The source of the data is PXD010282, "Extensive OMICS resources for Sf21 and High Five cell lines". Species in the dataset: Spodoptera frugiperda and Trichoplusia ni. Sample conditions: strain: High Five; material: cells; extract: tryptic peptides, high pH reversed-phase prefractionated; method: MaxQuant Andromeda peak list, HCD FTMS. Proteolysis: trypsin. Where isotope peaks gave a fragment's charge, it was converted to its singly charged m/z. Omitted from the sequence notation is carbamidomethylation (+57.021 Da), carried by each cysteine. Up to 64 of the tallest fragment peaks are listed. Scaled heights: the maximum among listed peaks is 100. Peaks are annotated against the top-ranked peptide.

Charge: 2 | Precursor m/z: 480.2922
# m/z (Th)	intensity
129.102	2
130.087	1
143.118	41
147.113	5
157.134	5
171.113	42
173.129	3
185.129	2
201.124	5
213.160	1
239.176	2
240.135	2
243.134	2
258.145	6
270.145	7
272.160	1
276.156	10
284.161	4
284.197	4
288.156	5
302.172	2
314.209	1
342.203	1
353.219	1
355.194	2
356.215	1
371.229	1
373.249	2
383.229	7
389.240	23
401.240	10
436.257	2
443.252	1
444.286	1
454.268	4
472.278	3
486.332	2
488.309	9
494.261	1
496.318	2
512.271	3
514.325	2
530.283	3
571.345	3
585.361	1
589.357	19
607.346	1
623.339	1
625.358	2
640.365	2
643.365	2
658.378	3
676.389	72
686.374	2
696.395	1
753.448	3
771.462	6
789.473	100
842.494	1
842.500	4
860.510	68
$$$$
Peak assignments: 147.113 = y1 +K; 276.156 = y2 +E; 389.240 = y3 +L; 488.309 = y4 +V; 589.357 = y5 +T; 676.389 = y6 +S; 789.473 = y7 +L; 860.510 = y8 +A; 171.113 = b2 +VA; 284.197 = b3 +L; 371.229 = b4 +S; 472.278 = b5 +T; 571.345 = b6 +V; 129.102 = y1-H2O; 130.087 = y1-NH3; 258.145 = y2-H2O; 658.378 = y6-H2O; 771.462 = y7-H2O; 842.500 = y8-H2O; 353.219 = b4-H2O; 454.268 = b5-H2O; 143.118 = a2; 157.134 = internal-AL-CO; 173.129 = internal-LS-CO; 185.129 = internal-AL; 201.124 = internal-LS; 213.160 = internal-VL; 243.134 = internal-LE; 270.145 = internal-STV-H2O; 272.160 = internal-ALS; 284.161 = internal-LST-H2O; 288.156 = internal-STV; 302.172 = internal-LST; 314.209 = internal-TVL; 342.203 = internal-VLE; 401.240 = internal-LSTV; 443.252 = internal-TVLE
Interpretation: VALSTVLEK, probability 99%
Mods: none
Error: -0.1 ppm
Share of listed intensity explained: 91%
Backbone bonds with an ion: 8 of 8
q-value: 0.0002
Residues whose order the peaks leave open: none